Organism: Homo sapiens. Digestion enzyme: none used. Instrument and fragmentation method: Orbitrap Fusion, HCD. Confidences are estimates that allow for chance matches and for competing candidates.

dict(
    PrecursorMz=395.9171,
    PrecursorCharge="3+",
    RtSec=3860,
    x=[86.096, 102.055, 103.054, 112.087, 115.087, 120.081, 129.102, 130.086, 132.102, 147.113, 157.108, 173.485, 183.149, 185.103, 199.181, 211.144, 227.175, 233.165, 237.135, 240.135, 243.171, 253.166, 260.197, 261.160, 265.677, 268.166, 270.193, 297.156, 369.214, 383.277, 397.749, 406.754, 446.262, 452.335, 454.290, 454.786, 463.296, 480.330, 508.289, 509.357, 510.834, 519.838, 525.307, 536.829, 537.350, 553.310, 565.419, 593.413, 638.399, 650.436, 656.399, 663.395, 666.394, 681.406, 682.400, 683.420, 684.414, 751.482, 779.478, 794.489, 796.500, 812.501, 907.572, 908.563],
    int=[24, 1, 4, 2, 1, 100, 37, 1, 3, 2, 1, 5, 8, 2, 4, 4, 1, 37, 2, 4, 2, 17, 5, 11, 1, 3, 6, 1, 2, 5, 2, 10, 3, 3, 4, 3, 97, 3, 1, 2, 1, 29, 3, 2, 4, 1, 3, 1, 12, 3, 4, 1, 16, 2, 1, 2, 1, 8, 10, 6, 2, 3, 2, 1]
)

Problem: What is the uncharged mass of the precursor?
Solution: Applying (m/z − 1.00728) × 3 yields 1184.729 Da.

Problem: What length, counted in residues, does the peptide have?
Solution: The peptide is 10 residues long.

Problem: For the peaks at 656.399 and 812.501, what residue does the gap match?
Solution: The peaks are 156.102 apart, matching arginine (R) with residue mass 156.101.

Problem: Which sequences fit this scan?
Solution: FLIRPIGEKL
Probability: 98%

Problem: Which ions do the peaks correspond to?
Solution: [(86.10, "imm L/I"), (102.06, "imm E"), (112.09, "imm R-NH3"), (120.08, "imm F"), (132.10, "y1"), (183.15, "PI-CO internal"), (199.18, "LI-CO internal"), (211.14, "PI internal"), (227.18, "LI internal"), (233.17, "a2"), (243.17, "y2-NH3"), (260.20, "y2"), (261.16, "b2"), (265.68, "b4^2"), (268.17, "PIG internal"), (270.19, "IR internal"), (383.28, "LIR internal"), (397.75, "y7-H2O^2"), (406.75, "y7^2"), (446.26, "y4"), (454.29, "y8-H2O^2"), (454.79, "y8-NH3^2"), (463.30, "y8^2"), (480.33, "LIRP internal"), (510.83, "y9-H2O^2"), (519.84, "y9^2"), (525.31, "PIGEK internal"), (656.40, "y6"), (794.49, "y7-H2O"), (812.50, "y7"), (907.57, "y8-H2O"), (908.56, "y8-NH3")]

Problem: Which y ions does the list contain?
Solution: y1, y2, y4, y6, y7, y8 and y9.

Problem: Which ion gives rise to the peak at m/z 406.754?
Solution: m/z 406.754 is due to y7^2, that is, the last 7 residues (RPIGEKL), charge 2+.

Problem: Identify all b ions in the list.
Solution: b2 and b4.